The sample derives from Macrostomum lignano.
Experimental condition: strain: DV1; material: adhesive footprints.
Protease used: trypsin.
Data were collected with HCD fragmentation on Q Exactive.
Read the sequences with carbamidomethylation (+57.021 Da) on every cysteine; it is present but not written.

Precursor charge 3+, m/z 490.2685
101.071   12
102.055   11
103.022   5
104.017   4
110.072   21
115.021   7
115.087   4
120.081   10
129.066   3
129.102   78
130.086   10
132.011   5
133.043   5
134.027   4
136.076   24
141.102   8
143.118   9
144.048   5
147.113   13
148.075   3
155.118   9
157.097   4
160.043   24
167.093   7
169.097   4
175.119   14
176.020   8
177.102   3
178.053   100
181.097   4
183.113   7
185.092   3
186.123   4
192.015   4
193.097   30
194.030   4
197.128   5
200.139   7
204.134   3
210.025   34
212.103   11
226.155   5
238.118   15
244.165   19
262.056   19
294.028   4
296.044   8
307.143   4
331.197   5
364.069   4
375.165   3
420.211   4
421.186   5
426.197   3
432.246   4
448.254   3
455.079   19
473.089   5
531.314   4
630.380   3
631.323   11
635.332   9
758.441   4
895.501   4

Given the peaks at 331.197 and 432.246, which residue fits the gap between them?
It works out to 101.049, which fits threonine (T) (residue mass 101.048).

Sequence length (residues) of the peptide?
It contains 13 residues.

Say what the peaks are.
147.113: y1, 244.165: y2, 331.197: y3, 432.246: y4, 531.314: y5, 630.380: y6, 758.441: y7, 895.501: y8, 448.254: y8^2+, 635.332: y11^2+, 200.139: b2, 420.211: b7^2+, 129.102: y1-H2O, 130.086: y1-NH3, 226.155: y2-H2O, 157.097: y3-H2O^2+, 183.113: b2-NH3, 375.165: internal-PNY, 101.071: imm(Q), 110.072: imm(H), 136.076: imm(Y)

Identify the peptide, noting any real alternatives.
KAPNYHQVVTSPK [99%]

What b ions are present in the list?
b2 and b7.

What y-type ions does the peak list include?
y1, y2, y3, y4, y5, y6, y7, y8 and y11.